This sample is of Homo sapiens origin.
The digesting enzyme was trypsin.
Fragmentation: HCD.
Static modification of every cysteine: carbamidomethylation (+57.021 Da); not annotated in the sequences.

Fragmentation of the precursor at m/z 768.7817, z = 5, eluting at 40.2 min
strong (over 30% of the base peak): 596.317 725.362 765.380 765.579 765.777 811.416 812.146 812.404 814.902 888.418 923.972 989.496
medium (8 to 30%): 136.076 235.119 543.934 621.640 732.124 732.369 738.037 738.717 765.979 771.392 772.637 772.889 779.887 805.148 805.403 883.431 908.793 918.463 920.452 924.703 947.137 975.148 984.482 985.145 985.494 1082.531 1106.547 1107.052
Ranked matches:
1) ARMVAGANFYIVGRDPAGMPHPETGKDLYEPSHGAK [90%]
Formula: C169H259N49O50S2; Theoretical neutral mass: 3838.8672 Da; Mass error: +1.3 ppm; Share of listed intensity explained: 72%; Cleavages seen: 13 of 35; Residues the ladder does not order: A1-N8, I11-D15, P16-G18, P22-K26, P31-K36
Fragment annotation: 596.317 y6, 989.496 b19^2, 814.902 y15^2, 765.777 parent-NH3^5 13C2, 888.418 y8, 765.579 parent-NH3^5 13C, 725.362 y7, 811.416 b15^2, 765.380 parent-NH3^5, 923.972 b18^2, 1107.052 b21^2 13C, 765.979 parent-NH3^5 13C3, 738.037 b21^3, 136.076 immonium Y, 771.392 b8, 947.137 b27^3, 1106.547 b21^2, 621.640 y17^3, 918.463 b9, 920.452 y26^3, 985.494 y9-NH3 13C, 883.431 y16^2, 235.119 int(PH), 984.482 y9-NH3, 908.793 b26^3